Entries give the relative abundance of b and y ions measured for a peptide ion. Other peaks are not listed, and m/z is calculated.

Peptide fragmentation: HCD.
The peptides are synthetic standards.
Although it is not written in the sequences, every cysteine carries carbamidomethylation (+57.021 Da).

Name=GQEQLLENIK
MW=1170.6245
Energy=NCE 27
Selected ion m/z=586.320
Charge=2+
Mass | RelativeIntensity [%] | assignment
147.113 | 20 | y1
186.087 | 100 | b2
260.197 | 10 | y2
315.130 | 29 | b3
365.229 | 2 | y6 2+
374.240 | 28 | y3
429.258 | 1 | y7 2+
443.188 | 9 | b4
493.779 | 6 | y8 2+
503.282 | 64 | y4
556.273 | 15 | b5
557.809 | 3 | y9 2+
616.366 | 88 | y5
669.357 | 5 | b6
729.451 | 73 | y6
798.399 | 3 | b7
857.509 | 53 | y7
912.442 | 2 | b8
986.552 | 100 | y8
1025.526 | 4 | b9

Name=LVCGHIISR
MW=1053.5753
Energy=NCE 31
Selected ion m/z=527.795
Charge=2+
Mass | RelativeIntensity [%] | assignment
175.119 | 5 | y1
213.160 | 19 | b2
262.151 | 10 | y2
313.193 | 12 | y5 2+
341.703 | 5 | y6 2+
373.190 | 6 | b3
375.235 | 16 | y3
421.719 | 96 | y7 2+
430.212 | 1 | b4
471.253 | 41 | y8 2+
488.319 | 17 | y4
567.271 | 6 | b5
625.378 | 13 | y5
680.355 | 4 | b6
682.399 | 40 | y6
793.439 | 2 | b7
842.430 | 100 | y7
941.499 | 7 | y8

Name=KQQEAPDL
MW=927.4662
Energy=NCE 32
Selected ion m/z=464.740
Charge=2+
Mass | RelativeIntensity [%] | assignment
132.102 | 53 | y1
247.129 | 13 | y2
257.161 | 12 | b2
257.635 | 7 | b4 2+
344.182 | 96 | y3
385.219 | 16 | b3
415.219 | 10 | y4
514.262 | 32 | b4
585.299 | 100 | b5
797.379 | 66 | b7

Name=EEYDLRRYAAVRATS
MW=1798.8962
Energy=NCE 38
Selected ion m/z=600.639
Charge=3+
Mass | RelativeIntensity [%] | assignment
106.050 | 55 | y1
207.098 | 50 | y2
259.092 | 85 | b2
434.236 | 30 | y4
481.738 | 45 | b7 2+
497.775 | 50 | y9 2+
533.304 | 50 | y5
575.826 | 5 | y10 2+
598.788 | 15 | b9 2+
604.341 | 100 | y6
632.368 | 30 | y11 2+
634.307 | 30 | b10 2+
675.378 | 80 | y7
683.841 | 35 | b11 2+
689.881 | 10 | y12 2+
771.413 | 10 | y13 2+
797.410 | 5 | b13 2+
838.442 | 55 | y8